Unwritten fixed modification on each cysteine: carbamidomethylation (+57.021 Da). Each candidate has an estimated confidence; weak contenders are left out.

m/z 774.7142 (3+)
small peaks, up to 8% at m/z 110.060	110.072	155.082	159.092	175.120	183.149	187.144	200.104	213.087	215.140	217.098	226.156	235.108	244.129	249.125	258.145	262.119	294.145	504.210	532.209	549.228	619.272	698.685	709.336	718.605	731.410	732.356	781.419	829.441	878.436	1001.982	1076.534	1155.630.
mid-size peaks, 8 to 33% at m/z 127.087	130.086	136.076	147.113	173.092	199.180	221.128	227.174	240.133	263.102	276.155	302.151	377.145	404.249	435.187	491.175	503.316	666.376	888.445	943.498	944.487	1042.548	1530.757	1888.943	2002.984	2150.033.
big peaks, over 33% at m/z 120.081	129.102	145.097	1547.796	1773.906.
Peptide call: ATFDNPDYDKLVNYYVKEK
Confidence in the match: confident, 99%
Molecular formula: C107H156N24O34; Monoisotopic mass: 2321.1216 Da; Organism: Brachypodium distachyon
Assignments:
120.081 imm. F
129.102 y1-H2O
130.086 y1-NH3
136.076 imm. Y
145.097 a2
147.113 y1
155.082 b2-H2O
173.092 b2
213.087 PD internal
235.108 FD-CO internal
244.129 DK internal
258.145 y2-H2O
263.102 FD internal
276.155 y2
302.151 b3-H2O
377.145 FDN internal
404.249 y3
435.187 b4
491.175 PDYD internal
503.316 y4
532.209 b5-NH3
549.228 b5
619.272 PDYDK internal
666.376 y5
732.356 PDYDKL internal
781.419 y12++
829.441 y6
878.436 y14-H2O++
943.498 y7
944.487 y15++
1001.982 y16++
1042.548 y8
1155.630 y9
1773.906 y14
2002.984 y16
2150.033 y17

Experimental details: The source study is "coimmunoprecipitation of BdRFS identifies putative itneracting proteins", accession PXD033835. organism=Brachypodium distachyon. The study looks for proteins that interact with the Brachypodium distachyon Regulator of Stress and Flowering protein (BdRFS) in healthy leaf tissue. An N-terminally His-SUMO-tagged BdRFS, truncated by its first 45 residues to make it soluble, was used as bait for co-immunoprecipitation, and the eluted proteins were identified by LC-MS/MS. Sample conditions: material: leaf; health: healthy; extract: co-immunoprecipitation eluate, in-gel trypsin digest. For digestion, trypsin was used. Analysis was carried out on Q Exactive HF. Fragments with a clear isotope pattern were recalculated as singly charged ions.